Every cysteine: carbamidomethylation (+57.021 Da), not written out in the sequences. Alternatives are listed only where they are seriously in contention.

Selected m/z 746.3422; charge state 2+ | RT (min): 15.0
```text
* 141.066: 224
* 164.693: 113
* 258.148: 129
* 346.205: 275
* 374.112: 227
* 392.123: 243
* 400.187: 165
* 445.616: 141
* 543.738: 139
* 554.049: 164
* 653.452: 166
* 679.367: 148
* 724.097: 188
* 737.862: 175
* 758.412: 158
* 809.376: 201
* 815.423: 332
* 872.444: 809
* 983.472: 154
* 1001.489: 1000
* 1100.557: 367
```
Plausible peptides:
  SGSCVEGGPDTVAQK - 0.90
Modifications: only the fixed ones
Precursor error: +1.8 ppm
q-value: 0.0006
Neutral mass: 1490.670 Da
Annotation: 258.15 y2-17, 346.21 y3, 374.11 b4-18, 392.12 b4, 758.41 y7, 815.42 y8, 872.44 y9, 983.47 y10-18, 1001.49 y10, 1100.56 y11

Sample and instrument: Proteins were proteolysed with trypsin. Instrument: LTQ Orbitrap Elite, HCD.